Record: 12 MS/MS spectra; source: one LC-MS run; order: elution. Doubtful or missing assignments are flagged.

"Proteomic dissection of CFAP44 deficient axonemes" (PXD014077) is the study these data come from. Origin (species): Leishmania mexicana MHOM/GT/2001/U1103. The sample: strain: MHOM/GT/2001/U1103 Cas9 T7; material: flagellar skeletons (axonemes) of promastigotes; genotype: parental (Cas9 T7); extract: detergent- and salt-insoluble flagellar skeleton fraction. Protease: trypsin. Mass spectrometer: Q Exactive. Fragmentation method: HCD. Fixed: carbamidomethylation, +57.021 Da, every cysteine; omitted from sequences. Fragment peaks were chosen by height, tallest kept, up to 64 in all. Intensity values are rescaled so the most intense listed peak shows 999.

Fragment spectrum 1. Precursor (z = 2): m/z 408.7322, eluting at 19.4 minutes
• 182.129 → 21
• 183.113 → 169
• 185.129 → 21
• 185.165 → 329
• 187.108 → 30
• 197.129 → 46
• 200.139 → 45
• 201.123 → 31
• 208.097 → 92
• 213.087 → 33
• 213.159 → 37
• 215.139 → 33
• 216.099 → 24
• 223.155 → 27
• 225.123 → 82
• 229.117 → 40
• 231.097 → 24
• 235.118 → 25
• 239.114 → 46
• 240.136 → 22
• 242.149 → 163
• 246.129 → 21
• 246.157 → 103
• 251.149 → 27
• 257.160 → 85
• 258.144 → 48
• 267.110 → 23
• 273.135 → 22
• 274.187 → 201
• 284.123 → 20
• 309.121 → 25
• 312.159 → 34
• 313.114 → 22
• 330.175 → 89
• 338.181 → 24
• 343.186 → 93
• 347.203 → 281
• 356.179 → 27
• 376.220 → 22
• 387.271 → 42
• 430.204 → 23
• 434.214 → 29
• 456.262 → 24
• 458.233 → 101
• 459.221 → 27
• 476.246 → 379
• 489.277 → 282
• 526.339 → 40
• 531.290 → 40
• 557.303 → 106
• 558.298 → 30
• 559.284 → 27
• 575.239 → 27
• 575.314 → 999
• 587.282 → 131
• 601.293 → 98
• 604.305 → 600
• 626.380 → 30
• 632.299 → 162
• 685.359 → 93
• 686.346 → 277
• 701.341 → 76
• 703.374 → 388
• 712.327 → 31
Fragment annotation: y2 +AR (246.157) | y3 +T (347.203) | y4 +E (476.246) | y5 +V (575.314) | y6 +Q (703.374) | b2 +IQ (242.149) | y3-NH3 (330.175) | y4-H2O (458.233) | y4-NH3 (459.221) | y5-H2O (557.303) | y6-H2O (685.359) | y6-NH3 (686.346) | y6-H2O²⁺ (343.186) | b2-NH3 (225.123) | internal-VE-CO (201.123) | internal-ET-H2O (213.087) | internal-VE (229.117) | internal-ET (231.097)
Ranking: {"IQVETAR": 0.99}
Modified residues: none | Mass error: -0.3 ppm | Organism: Leishmania mexicana | Residues the ladder does not order: A6-R7

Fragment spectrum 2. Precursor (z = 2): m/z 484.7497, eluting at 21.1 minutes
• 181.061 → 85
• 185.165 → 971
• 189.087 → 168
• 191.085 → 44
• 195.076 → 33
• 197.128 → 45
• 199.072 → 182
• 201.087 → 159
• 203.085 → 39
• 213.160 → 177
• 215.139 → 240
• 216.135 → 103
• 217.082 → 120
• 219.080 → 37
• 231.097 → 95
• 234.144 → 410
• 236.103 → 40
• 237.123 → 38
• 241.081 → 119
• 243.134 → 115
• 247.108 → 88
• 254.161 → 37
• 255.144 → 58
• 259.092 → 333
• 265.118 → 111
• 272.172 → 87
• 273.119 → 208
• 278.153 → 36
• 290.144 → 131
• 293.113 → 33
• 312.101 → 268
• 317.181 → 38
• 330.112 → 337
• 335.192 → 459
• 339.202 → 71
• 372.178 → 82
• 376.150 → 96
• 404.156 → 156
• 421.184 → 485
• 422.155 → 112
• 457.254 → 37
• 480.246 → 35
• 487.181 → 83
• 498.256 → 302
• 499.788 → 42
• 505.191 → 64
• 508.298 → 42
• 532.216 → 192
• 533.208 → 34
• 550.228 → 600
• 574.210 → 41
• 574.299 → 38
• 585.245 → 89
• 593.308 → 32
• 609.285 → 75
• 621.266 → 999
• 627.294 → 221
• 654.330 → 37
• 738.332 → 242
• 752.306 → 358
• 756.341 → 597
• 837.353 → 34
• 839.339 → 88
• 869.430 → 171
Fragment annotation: y2 +SK (234.144) | y3 +T (335.192) | y4 +Y (498.256) | y5 +E (627.294) | y6 +E (756.341) | y7 +I (869.430) | b2 +VI (213.160) | y2-H2O (216.135) | y3-H2O (317.181) | y4-H2O (480.246) | y5-H2O (609.285) | y6-H2O (738.332) | a2 (185.165) | internal-IEE (372.178) | internal-EEY (422.155)
Ranking: {"VIEEYTSK": 0.99}
Modified residues: none | Mass error: -1.4 ppm | Organism: Leishmania mexicana | Residues the ladder does not order: S7-K8

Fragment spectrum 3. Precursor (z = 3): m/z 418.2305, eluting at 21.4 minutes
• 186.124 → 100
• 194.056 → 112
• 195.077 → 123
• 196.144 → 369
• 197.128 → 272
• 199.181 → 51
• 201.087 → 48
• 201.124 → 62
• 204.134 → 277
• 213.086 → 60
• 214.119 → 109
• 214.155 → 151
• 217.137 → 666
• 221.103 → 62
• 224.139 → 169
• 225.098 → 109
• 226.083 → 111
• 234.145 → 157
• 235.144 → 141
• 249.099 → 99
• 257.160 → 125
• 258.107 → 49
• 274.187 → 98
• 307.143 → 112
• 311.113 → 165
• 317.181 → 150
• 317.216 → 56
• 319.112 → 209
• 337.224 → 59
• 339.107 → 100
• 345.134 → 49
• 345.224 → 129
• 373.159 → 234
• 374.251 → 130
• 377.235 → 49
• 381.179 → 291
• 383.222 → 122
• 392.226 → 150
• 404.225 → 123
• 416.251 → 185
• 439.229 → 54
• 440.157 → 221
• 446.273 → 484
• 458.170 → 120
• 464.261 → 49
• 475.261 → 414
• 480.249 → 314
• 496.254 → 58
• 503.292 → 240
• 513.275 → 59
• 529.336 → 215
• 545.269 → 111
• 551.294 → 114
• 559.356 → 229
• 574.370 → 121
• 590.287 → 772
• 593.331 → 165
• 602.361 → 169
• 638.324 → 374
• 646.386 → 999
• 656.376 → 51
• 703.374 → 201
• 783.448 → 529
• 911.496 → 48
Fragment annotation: y2 +VR (274.187) | y3 +A (345.224) | y4 +T (446.273) | y5 +I (559.356) | y6 +S (646.386) | y7 +H (783.448) | y7²⁺ (392.226) | y8 +Q (911.496) | y9²⁺ +N (513.275) | y2-NH3 (257.160) | y7-H2O²⁺ (383.222) | internal-HSIT (439.229)
Ranking: {"GAVNQHSITAVR": 0.99}
Modified residues: none | Mass error: +1.0 ppm | Organism: Leishmania mexicana | Residues the ladder does not order: G1-V3, V11-R12
Apparently also in the isolation window: MLDAASAR (2+, m/z 417.71): y4 (404.225) | y5 (475.261) | y6 (590.287) | y7 (703.374)

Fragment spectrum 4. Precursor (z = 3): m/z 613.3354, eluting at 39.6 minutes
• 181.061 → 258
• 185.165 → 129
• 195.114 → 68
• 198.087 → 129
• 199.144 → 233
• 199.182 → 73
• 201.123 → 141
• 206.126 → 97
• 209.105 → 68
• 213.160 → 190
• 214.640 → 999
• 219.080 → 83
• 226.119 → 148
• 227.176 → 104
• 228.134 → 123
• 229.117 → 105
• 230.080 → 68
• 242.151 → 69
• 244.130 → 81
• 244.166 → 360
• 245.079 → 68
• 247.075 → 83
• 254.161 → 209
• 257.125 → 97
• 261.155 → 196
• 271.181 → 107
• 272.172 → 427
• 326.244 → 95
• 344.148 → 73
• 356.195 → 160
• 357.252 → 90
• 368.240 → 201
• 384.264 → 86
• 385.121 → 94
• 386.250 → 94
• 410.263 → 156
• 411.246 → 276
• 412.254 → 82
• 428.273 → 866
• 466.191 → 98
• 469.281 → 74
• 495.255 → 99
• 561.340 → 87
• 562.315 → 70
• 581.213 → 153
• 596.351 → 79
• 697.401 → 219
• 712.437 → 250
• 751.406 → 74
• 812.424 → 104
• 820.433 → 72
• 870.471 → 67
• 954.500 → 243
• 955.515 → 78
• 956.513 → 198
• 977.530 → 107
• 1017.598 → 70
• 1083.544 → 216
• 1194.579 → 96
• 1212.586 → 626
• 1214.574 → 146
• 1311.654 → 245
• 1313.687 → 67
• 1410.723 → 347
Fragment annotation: y3 +PRR (428.273) | y3²⁺ (214.640) | y15²⁺ (820.433) | b2 +VV (199.144) | b14 (1410.723) | y3-H2O (410.263) | y3-NH3 (411.246) | y3-NH3²⁺ (206.126) | internal-AAV (242.151)
Ranking: {"VVEEAADRLAAVADPRR": 0.60}

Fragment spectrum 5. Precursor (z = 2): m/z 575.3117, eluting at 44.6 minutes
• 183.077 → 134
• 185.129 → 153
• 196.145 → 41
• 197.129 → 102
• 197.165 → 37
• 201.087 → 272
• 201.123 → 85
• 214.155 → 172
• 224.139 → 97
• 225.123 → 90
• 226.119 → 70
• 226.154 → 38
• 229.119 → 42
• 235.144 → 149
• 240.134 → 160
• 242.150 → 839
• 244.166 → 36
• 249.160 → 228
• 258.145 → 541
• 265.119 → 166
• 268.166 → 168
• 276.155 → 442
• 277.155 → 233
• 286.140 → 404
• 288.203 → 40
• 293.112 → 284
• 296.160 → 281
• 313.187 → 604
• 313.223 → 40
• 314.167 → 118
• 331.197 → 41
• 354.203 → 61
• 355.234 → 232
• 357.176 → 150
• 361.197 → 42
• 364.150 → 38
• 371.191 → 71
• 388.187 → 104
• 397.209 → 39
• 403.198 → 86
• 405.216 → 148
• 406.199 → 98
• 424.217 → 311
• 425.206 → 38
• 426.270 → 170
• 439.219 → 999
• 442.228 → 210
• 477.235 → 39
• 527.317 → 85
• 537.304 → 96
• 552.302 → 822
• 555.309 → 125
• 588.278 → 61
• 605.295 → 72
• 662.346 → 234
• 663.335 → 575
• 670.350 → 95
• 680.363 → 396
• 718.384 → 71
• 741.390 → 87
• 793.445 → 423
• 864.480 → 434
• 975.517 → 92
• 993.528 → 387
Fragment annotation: y2 +EK (276.155) | y3 +Y (439.219) | y4 +L (552.302) | y5 +Q (680.363) | y6 +L (793.445) | y7 +A (864.480) | y8 +E (993.528) | b3 +GVE (286.140) | b4 +A (357.176) | y5-H2O (662.346) | y5-NH3 (663.335) | y8-H2O (975.517) | a3 (258.145) | internal-EA-H2O (183.077) | internal-AL (185.129) | internal-EA (201.087) | internal-VE-CO (201.123) | internal-LQ-CO (214.155) | internal-VE (229.119) | internal-LQ (242.150) | internal-LY-CO (249.160) | internal-YE-CO (265.119) | internal-LY (277.155) | internal-YE (293.112) | internal-ALQ (313.187) | internal-LQL (355.234) | internal-LYE-H2O (388.187) | internal-QLY (405.216) | internal-LYE (406.199) | internal-ALQL (426.270) | internal-EALQ (442.228)
Ranking: {"GVEALQLYEK": 0.99}
Modified residues: none | Mass error: +1.0 ppm | Organism: Leishmania mexicana | Residues the ladder does not order: G1-V2, E9-K10

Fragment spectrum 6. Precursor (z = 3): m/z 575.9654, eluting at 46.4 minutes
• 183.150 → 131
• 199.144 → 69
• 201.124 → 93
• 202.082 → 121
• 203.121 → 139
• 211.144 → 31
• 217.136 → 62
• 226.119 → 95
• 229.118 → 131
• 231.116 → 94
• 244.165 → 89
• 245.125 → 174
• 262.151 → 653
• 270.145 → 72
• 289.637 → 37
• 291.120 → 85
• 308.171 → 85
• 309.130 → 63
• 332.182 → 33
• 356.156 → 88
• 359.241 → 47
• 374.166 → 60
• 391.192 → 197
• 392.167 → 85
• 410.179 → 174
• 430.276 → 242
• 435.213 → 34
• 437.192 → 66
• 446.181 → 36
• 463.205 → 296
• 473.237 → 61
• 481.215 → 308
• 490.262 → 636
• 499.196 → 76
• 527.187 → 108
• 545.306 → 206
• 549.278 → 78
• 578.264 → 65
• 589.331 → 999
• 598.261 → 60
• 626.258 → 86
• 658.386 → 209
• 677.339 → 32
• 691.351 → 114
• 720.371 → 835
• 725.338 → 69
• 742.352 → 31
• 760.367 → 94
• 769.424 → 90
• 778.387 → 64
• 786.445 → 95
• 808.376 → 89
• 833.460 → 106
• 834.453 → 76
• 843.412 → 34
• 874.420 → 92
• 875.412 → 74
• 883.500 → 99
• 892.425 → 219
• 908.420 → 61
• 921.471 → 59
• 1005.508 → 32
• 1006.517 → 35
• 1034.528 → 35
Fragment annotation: y3 +ALR (359.241) | y4 +A (430.276) | y5 +D (545.306) | y6 +L (658.386) | y7 +Q (786.445) | y8 +P (883.500) | b6 (742.352) | b7 +T (843.412) | y7-NH3 (769.424) | b4-NH3 (527.187) | b5-NH3 (626.258) | b6-NH3 (725.338)
Ranking: {"QYDHVVTPQLDAALR": 0.90}
Modified residues: none | Mass error: -5.9 ppm | Organism: Leishmania mexicana | Residues the ladder does not order: Q1-V6, A13-R15
Apparently also in the isolation window: GNHTAPISNLMVVESR (3+, m/z 575.63): y2 (262.151) | b3 (309.130) | y3 (391.192) | b4 (410.179) | b5 (481.215) | y4 (490.262) | b6 (578.264) | y5 (589.331) | b7 (691.351) | y6 (720.371) | b8 (778.387) | y7 (833.460) | b9 (892.425) | b10 (1005.508) | y9 (1034.528)

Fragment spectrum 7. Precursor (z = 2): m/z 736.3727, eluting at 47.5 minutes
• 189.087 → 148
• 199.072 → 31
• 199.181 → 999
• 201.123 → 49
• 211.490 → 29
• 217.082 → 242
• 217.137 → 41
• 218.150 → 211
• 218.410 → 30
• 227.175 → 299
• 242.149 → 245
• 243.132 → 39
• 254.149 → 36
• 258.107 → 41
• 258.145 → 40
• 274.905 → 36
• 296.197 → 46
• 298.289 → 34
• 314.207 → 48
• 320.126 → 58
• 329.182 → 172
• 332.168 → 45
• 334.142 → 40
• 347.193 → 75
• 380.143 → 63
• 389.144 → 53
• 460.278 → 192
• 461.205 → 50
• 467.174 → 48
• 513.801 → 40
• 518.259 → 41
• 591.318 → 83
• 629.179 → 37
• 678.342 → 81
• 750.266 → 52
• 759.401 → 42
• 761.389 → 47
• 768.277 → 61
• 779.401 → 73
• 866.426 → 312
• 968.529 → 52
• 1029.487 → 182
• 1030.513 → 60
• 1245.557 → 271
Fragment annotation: y2 +AK (218.150) | y3 +E (347.193) | y4 +L (460.278) | y5 +M (591.318) | y6 +S (678.342) | y7 +T (779.401) | y8 +S (866.426) | y9 +Y (1029.487) | y11 +SE (1245.557) | b2 +LI (227.175) | b3 +S (314.207) | y2-NH3 (201.123) | y3-H2O (329.182) | y7-H2O (761.389) | b3-H2O (296.197) | a2 (199.181) | internal-ST (189.087) | internal-SE-H2O (199.072) | internal-SE (217.082) | internal-LE (243.132) | internal-TSM (320.126) | internal-SEY (380.143) | internal-SMLE (461.205) | internal-SEYS (467.174)
Ranking: {"LISEYSTSMLEAK": 0.99}
Modified residues: none | Mass error: +2.2 ppm | Organism: Leishmania mexicana | Residues the ladder does not order: A12-K13

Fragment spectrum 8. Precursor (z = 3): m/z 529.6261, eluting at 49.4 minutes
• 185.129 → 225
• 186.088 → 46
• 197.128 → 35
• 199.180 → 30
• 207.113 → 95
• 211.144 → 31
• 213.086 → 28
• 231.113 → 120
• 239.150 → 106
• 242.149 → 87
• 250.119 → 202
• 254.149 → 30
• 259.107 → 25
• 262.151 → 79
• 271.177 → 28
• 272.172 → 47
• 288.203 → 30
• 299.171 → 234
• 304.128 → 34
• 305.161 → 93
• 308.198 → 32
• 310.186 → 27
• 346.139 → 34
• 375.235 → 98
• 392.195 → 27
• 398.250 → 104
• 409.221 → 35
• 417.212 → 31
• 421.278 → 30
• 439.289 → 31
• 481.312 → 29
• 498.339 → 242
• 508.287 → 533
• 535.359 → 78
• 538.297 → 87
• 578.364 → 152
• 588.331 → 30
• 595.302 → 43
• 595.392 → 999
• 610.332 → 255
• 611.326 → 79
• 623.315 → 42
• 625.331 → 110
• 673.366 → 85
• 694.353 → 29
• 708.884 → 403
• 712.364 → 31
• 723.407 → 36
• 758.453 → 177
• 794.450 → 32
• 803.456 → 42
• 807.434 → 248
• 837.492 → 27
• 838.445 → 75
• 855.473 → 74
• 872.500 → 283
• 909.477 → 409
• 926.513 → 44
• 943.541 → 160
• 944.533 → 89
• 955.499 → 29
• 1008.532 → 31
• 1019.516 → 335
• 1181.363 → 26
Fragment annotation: y3 +SFR (409.221) | y4 +V (508.287) | y5 +D (623.315) | y6 +A (694.353) | y7 +L (807.434) | y9 +PD (1019.516) | y12²⁺ +AVR (673.366) | y13²⁺ +A (708.884) | b3 +AVA (242.149) | y2-NH3 (305.161) | y3-NH3 (392.195) | internal-AAVR (398.250)
Ranking: {"AVAAVRPDLADVSFR": 0.99}
Modified residues: none | Mass error: -0.7 ppm | Organism: Leishmania mexicana | Residues the ladder does not order: A1-V2, A4-R6, P7-D8, S13-R15
Apparently also in the isolation window: IANYPPLLR (2+, m/z 528.81): b2 (185.129) | y2 (288.203) | b3 (299.171) | y4 (498.339) | y5 (595.392) | y6 (758.453) | y7 (872.500) | y8 (943.541)

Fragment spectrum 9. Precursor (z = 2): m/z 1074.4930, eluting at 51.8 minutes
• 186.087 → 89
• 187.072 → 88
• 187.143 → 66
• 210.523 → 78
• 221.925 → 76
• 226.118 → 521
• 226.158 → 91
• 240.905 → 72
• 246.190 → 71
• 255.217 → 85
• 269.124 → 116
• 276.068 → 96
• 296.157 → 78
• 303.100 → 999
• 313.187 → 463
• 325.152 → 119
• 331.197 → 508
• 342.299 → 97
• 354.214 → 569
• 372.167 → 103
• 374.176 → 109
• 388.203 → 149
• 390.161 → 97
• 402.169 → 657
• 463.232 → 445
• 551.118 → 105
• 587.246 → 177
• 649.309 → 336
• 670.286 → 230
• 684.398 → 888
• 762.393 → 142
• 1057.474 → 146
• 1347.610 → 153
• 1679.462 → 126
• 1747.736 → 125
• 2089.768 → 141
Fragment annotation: y3 +PSK (331.197) | y6 +PQK (684.398) | y11 (1347.610) | b2 +(ac)-ME (303.100) | b3 +V (402.169) | b5 +NA (587.246) | y3-H2O (313.187) | b6-H2O (670.286) | a3 (374.176) | internal-NA (186.087) | internal-PQ (226.118) | internal-PQK (354.214) | internal-DCCD (551.118)
Ranking: {"(ac)-MEVNATLIDCCDPQKPSK": 0.90}
Modified residues: acetylation on the N-terminus | Mass error: +0.8 ppm | Organism: Leishmania mexicana | Residues the ladder does not order: M1-E2, N4-A5, T6-L7, I8-D12, P13-K15, P16-K18

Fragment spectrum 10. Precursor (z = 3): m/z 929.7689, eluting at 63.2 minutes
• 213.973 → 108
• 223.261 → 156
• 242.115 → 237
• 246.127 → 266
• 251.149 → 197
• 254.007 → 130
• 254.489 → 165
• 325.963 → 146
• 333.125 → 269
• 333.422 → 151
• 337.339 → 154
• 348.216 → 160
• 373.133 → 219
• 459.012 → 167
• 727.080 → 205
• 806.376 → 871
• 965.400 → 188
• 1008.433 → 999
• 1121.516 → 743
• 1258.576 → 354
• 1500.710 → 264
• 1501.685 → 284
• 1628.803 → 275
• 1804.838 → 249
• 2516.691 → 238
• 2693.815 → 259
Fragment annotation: y6 (806.376) | y8 +SD (1008.433) | y9 +I (1121.516) | y10 +H (1258.576) | y12 +EL (1500.710) | b3 +TAC (333.125) | internal-LH (251.149) | internal-ENE (373.133)
Ranking: {"TACLENEELVQELHISDWSETQR": 0.90}
Modified residues: only the fixed ones | Mass error: +1.1 ppm | Residues the ladder does not order: T1-C3, L4-Q11, E12-L13, S16-D17, W18-R23

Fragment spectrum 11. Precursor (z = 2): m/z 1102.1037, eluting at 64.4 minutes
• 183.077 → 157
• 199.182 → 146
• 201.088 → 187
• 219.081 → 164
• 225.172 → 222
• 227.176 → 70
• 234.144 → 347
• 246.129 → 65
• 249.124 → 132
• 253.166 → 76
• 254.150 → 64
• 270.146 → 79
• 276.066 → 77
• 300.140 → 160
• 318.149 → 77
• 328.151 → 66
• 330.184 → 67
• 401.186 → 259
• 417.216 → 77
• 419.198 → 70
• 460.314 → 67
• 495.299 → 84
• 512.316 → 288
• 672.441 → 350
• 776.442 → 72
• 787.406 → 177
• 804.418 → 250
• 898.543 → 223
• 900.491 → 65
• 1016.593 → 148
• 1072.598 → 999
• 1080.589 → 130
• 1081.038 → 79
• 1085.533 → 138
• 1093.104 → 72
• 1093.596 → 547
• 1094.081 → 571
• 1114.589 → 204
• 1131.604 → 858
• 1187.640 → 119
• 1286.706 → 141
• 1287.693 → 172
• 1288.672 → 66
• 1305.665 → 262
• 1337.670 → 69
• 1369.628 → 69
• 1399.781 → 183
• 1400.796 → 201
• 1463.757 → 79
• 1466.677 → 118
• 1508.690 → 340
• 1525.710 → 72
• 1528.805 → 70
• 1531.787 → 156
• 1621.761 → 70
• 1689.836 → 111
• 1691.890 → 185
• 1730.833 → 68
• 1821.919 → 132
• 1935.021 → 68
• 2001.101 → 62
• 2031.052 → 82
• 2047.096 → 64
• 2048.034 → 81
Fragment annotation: y6 (672.441) | y8 +PE (898.543) | y10 +SS (1072.598) | y11 +D (1187.640) | y12 +V (1286.706) | y13 +L (1399.781) | y14 +E (1528.805) | y15 +Y (1691.890) | y18 +LIE (2047.096) | b4 (512.316) | b6 +YE (804.418) | b8 +LV (1016.593) | b9 +D (1131.604) | b11 +SS (1305.665) | b13 +PE (1531.787) | b15 +TG (1689.836) | b2-NH3 (253.166) | b4-NH3 (495.299) | b6-NH3 (787.406) | b7-NH3 (900.491) | b9-NH3 (1114.589) | p-H2O²⁺ (1093.104) | p-NH3²⁺ (1093.596) | internal-LI-CO (199.182) | internal-LI (227.176) | internal-PET (328.151) | y13 13C (1400.796)
Ranking: {"RLIEYELVDSSPETGLLLR": 0.99}
Modified residues: none | Mass error: +1.5 ppm | Organism: Leishmania mexicana | Residues the ladder does not order: L2-E4, P12-E13, T14-G15, L16-R19
Apparently also in the isolation window: MSVTFIGNNTCIQEMFRR (2+, m/z 1102.53): b2 (219.081) | b3 (318.149) | b4 (419.198) | b13 (1466.677) | y12 (1525.710)

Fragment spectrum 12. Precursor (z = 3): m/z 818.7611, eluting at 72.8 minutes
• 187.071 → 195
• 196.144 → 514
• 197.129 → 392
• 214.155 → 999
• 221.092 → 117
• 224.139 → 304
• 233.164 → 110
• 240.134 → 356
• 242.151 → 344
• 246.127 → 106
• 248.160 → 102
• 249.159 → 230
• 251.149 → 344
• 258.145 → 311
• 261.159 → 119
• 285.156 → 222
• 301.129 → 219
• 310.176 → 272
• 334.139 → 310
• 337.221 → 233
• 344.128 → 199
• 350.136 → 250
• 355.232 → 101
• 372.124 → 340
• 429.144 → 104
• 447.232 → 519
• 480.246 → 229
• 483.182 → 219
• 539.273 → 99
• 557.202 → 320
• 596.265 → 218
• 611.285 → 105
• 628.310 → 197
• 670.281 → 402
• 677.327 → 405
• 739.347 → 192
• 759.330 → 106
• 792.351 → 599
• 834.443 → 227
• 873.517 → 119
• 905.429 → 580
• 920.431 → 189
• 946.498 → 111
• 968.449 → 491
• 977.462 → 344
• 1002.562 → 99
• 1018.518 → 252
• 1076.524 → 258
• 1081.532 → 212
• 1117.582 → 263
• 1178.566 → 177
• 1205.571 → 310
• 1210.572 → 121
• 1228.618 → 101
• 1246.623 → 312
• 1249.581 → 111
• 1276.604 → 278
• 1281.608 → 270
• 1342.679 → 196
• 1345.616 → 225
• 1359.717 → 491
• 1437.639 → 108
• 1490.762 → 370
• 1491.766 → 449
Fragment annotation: y2 +TK (248.160) | y7 (873.517) | y8 +E (1002.562) | y9 +D (1117.582) | y10 +E (1246.623) | y11 +L (1359.717) | y12 +M (1490.762) | b2 +QI (242.151) | b3 +L (355.232) | y10-H2O (1228.618) | y11-NH3 (1342.679) | b2-H2O (224.139) | b3-H2O (337.221) | b8-H2O (946.498) | a2 (214.155) | internal-GEF (334.139) | internal-YGE (350.136) | y12 13C (1491.766)
Ranking: {"QILYGEFLMLEDELRELNTK": 0.90}
Modified residues: none | Mass error: +4.2 ppm | Residues the ladder does not order: Q1-I2, Y4-L8, L14-N18, T19-K20
Apparently also in the isolation window: GLSVAELTQQMFDAK (2+, m/z 819.41): b3 (258.145) | y4 (480.246) | y5 (611.285) | y6 (739.347) | y8 (968.449) | y9 (1081.532)